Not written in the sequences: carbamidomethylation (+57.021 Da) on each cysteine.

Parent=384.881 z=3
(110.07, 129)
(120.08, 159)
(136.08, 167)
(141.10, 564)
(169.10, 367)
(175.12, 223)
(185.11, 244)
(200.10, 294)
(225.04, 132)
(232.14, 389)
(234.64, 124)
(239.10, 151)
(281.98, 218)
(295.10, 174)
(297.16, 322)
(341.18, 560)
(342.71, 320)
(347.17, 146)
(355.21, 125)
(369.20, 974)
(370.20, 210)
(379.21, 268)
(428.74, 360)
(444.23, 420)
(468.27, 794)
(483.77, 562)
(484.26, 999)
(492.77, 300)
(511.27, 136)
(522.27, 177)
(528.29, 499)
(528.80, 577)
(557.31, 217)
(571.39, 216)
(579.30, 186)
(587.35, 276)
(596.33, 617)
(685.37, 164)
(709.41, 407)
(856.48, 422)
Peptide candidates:
- PAQFLQVHGR, 0.99
Modifications: none
Theoretical neutral mass: 1151.6200 Da
Species: Homo sapiens
Observed mass: 1151.621 Da
Matched peaks: 175.12 y1 | 232.14 y2 | 369.20 y3 | 185.11 y3++ | 468.27 y4 | 234.64 y4++ | 596.33 y5 | 709.41 y6 | 355.21 y6++ | 856.48 y7 | 428.74 y7++ | 492.77 y8++ | 528.29 y9++ | 169.10 b2 | 297.16 b3 | 444.23 b4 | 557.31 b5 | 685.37 b6 | 579.30 y5-NH3 | 484.26 y8-NH3++ | 141.10 a2 | 379.21 precursor-NH3+++ | 200.10 internal AQ | 347.17 internal AQF | 110.07 imm. H | 120.08 imm. F | 528.80 y9++ isotope

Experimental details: Sample organism: Homo sapiens. The technique used to fragment the peptides was HCD.